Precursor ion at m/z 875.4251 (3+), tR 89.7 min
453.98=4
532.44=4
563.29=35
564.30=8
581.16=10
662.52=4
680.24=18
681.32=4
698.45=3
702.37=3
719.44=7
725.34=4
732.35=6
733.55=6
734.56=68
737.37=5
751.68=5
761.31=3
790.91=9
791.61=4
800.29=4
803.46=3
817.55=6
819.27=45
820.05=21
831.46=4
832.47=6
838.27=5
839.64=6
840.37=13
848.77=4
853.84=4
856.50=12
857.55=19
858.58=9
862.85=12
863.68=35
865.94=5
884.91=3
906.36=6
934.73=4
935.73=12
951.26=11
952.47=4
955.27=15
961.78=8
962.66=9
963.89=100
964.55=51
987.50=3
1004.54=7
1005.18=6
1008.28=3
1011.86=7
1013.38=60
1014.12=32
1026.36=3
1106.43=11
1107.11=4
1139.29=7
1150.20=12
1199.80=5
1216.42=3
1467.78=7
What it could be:
#1 EPVSWVGTMGIPTDELPHEVC(cam)HK(+6) (0.90)
Formula: C109[13C]6H176N30O36S2
Monoisotopic mass: 2623.2506 Da
Share of listed intensity explained: 49%
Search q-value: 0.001
Precursor neutral mass: 2623.253 Da
Assignments:
| m/z | ion |
|---|---|
| 1467.78 | y12 |
| 734.56 | y12^2 |
| 790.91 | y13^2 |
| 819.27 | y14^2 |
| 884.91 | y15^2 |
| 935.73 | y16^2 |
| 963.89 | y17^2 |
| 1013.38 | y18^2 |
| 1106.43 | y19^2 |
| 1150.20 | y20^2 |
| 1199.80 | y21^2 |
| 698.45 | b6 |
| 856.50 | b8 |
| 987.50 | b9 |
| 581.16 | b5-H2O |
| 680.24 | b6-H2O |
| 737.37 | b7-H2O |
| 955.27 | y17-H2O^2 or y17-NH3^2 |
| 681.32 | b6-H2O iso1 |

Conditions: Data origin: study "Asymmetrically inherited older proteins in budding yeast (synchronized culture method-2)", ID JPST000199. Source species: Saccharomyces cerevisiae. Conditions of this sample: run type: fraction series; material: daughter cells; time: one synchronized cell cycle from virgin G1 cells; fraction: 6. The peptides come from proteins digested with trypsin. The instrument in this experiment was LTQ Orbitrap. Expect fragment mass errors of up to 0.5 m/z.